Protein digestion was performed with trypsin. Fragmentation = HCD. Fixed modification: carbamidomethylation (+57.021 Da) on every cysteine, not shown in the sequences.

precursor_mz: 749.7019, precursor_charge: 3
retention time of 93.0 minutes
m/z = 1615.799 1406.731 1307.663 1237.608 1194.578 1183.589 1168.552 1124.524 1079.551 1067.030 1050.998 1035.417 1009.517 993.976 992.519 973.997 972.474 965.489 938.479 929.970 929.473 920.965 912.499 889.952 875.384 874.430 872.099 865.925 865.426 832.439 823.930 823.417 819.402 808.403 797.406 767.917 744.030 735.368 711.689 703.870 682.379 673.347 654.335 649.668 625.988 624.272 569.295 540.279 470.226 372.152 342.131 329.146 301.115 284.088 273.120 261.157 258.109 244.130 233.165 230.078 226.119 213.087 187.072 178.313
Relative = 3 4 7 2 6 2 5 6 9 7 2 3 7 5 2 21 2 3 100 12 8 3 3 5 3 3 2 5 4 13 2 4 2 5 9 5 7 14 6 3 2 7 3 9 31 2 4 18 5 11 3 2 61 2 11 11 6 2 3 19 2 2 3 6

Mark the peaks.
187.072	DA internal
213.087	PD internal
230.078	b2
244.130	y2-NH3
258.109	DAA internal
261.157	y2
273.120	a3
301.115	b3
342.131	PDE internal
372.152	b4
470.226	PDEK internal
540.279	y9^2
569.295	PDEKV internal
649.668	y17^3
654.335	y11^2
673.347	y18^3
682.379	PDEKVL internal
703.870	y12^2
711.689	y19^3
744.030	precursor-NH3^3
767.917	y13^2
823.930	y14-NH3^2
832.439	y14^2
889.952	y15^2
929.473	y16-H2O^2
929.970	y16-NH3^2
938.479	y16^2
965.489	y17-NH3^2
973.997	y17^2
992.519	y8
993.976	b18^2
1009.517	y18^2
1050.998	b19^2
1067.030	y19^2
1079.551	y9
1168.552	b11
1194.578	y10
1307.663	y11
1406.731	y12

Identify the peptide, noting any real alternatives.
[Carbamyl]-ADAAPDEKVLDSGFREIENK [85%]; none of these [15%]